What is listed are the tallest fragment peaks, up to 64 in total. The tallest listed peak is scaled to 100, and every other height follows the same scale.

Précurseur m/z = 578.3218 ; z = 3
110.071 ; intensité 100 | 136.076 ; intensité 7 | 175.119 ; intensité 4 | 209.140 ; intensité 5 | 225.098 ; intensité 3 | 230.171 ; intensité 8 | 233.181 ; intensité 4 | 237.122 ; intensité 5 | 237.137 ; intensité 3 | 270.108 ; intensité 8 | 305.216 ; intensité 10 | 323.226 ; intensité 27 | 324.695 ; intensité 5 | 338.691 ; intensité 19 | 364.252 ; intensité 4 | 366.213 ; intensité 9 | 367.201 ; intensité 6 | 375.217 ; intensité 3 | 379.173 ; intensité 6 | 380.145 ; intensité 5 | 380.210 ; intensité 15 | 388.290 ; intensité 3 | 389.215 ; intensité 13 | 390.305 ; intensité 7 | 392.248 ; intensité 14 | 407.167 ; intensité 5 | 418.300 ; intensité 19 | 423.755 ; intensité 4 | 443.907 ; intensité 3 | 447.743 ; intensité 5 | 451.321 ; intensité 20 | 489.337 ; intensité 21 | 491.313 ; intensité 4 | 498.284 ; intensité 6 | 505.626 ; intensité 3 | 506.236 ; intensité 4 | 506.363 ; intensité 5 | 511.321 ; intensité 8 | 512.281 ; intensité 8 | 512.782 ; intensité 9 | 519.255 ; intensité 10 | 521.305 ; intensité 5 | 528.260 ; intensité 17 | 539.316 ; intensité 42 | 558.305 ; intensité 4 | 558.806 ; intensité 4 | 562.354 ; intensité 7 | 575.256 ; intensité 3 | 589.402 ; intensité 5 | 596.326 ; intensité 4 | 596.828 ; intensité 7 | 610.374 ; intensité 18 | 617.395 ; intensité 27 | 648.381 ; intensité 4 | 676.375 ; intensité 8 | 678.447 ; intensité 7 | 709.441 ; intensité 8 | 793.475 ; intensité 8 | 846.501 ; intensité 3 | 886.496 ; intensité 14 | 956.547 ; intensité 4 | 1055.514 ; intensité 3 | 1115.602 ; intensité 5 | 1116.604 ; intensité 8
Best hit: (+304.21)-SFHTYDVQK(+304.21)
Confidence: 99%
Modifications: a TMTpro tag on the N-terminus and a TMTpro tag on K9
Monoisotopic mass: 1731.9441 Da
Explained intensity: 52%
Backbone bonds with an ion: 7 of 8
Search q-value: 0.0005
Observed mass: 1731.944 Da
Stretches of unproven order: V7-Q8
Peak identities: Imm-H = 110.07 | Imm-Y = 136.08 | whole tag = 305.22 | b3++ = 338.69 | a1 = 364.25 | internal-TYD = 380.15 | b4-H2O++ = 380.21 | b4++ = 389.22 | b1 = 392.25 | y1 = 451.32 | a2 = 511.32 | b6-H2O++ = 519.26 | b2-H2O = 521.31 | b6++ = 528.26 | b2 = 539.32 | y2-NH3 = 562.35 | a3 = 648.38 | b3 = 676.38 | y3 = 678.45 | y4 = 793.48 | y5 = 956.55 | b6 = 1055.51

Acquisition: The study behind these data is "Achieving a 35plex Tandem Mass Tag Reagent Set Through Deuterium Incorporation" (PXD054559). Source species: Homo sapiens. Recorded for this sample: material: cells. enzyme=trypsin. Peptides were fragmented with HCD.